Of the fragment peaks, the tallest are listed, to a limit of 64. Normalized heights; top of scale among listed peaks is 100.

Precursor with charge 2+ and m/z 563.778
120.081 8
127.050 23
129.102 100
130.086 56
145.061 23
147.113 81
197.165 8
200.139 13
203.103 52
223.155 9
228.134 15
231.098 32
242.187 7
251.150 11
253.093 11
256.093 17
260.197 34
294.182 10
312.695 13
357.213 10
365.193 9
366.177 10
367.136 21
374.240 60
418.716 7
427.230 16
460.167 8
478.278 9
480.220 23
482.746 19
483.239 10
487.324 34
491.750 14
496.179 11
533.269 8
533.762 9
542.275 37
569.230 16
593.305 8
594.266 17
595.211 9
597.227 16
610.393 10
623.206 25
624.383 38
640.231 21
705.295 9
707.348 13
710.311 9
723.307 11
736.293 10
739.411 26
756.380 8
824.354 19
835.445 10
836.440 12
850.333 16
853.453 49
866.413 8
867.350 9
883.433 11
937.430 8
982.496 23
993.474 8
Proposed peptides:
1. [+43.0058]-TENDHINLK (0.99)
Modified residues: carbamylation on the N-terminus; Elemental formula: C46H75N15O18; Theoretical neutral mass: 1125.5415 Da; Explained intensity: 69%; Organism: Homo sapiens; Residues whose order the peaks leave open: none
What each peak is:
120.081 8 ?
127.050 23 ?
129.102 100 y1-H2O
130.086 56 y1-NH3
145.061 23 b1
147.113 81 y1
197.165 8 ?
200.139 13 internal IN-CO
203.103 52 ?
223.155 9 internal HI-CO
228.134 15 internal IN
231.098 32 ?
242.187 7 y2-H2O
251.150 11 internal HI
253.093 11 internal DH
256.093 17 b2-H2O
260.197 34 y2
294.182 10 ?
312.695 13 y5²⁺
357.213 10 y3-NH3
365.193 9 internal HIN
366.177 10 internal DHI
367.136 21 internal NDH
374.240 60 y3
418.716 7 y7-NH3²⁺
427.230 16 y7²⁺
460.167 8 ?
478.278 9 internal HINL
480.220 23 internal NDHI
482.746 19 y8-H2O²⁺
483.239 10 y8-NH3²⁺
487.324 34 y4
491.750 14 y8²⁺
496.179 11 internal ENDH
533.269 8 ?
533.762 9 ?
542.275 37 ?
569.230 16 ?
593.305 8 ?
594.266 17 ?
595.211 9 ?
597.227 16 ?
610.393 10 ?
623.206 25 b5-NH3
624.383 38 y5
640.231 21 b5
705.295 9 ?
707.348 13 ?
710.311 9 ?
723.307 11 ?
736.293 10 b6-NH3
739.411 26 y6
756.380 8 ?
824.354 19 ?
835.445 10 y7-H2O
836.440 12 ?
850.333 16 b7-NH3
853.453 49 y7
866.413 8 ?
867.350 9 ?
883.433 11 ?
937.430 8 ?
982.496 23 y8
993.474 8 ?

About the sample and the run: In terms of species, the sample is from Homo sapiens. Sample details: clinical group: histologically normal; time: adult; material: CD4+ T cells; extract: basic reversed-phase peptide fractionation; method: basic reversed-phase fractionation, LTQ Orbitrap Elite; fraction: 09. Proteolysis was carried out with trypsin. The spectra were recorded with HCD fragmentation.